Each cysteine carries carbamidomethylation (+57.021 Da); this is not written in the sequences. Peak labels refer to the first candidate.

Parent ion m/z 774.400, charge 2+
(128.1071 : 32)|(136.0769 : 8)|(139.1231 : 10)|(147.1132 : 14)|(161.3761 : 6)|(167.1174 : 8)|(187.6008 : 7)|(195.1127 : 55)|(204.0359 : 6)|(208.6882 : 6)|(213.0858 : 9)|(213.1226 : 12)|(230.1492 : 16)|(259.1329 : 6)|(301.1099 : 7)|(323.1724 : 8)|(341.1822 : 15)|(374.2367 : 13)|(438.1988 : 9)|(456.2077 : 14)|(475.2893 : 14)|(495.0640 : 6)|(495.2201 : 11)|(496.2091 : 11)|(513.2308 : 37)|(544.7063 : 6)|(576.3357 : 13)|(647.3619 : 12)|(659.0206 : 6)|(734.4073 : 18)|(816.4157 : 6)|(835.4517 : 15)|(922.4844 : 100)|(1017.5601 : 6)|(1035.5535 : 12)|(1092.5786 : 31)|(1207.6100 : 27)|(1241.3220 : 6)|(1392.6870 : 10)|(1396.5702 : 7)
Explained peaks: [(147.1132, "y1"), (374.2367, "y3"), (475.2893, "y4"), (576.3357, "y5"), (647.3619, "y6"), (734.4073, "y7"), (835.4517, "y8"), (922.4844, "y9"), (1035.5535, "y10"), (1092.5786, "y11"), (1207.6100, "y12"), (1392.6870, "y14"), (213.1226, "b2"), (341.1822, "b3"), (456.2077, "b4"), (513.2308, "b5"), (1017.5601, "y10-H2O"), (195.1127, "b2-H2O"), (323.1724, "b3-H2O"), (438.1988, "b4-H2O"), (495.2201, "b5-H2O"), (496.2091, "b5-NH3"), (128.1071, "a1")]
Peptide matches: {"(ac)-IGQDGISTSATTNLK": "99%"}
PTMs: acetylation on the N-terminus
Chemical formula: C64H110N18O26
Monoisotopic mass: 1546.7839 Da
Matched intensity: 79%
Source protein: Apolipoprotein B-100 (APOB, P04114)
Species: Homo sapiens
Residues the ladder does not order: N13-L14

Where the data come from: Organism(s): Homo sapiens. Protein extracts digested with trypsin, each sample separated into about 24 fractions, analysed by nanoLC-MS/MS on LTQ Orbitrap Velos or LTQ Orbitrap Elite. Enzymatic digestion was performed using trypsin. The method of fragmentation was HCD.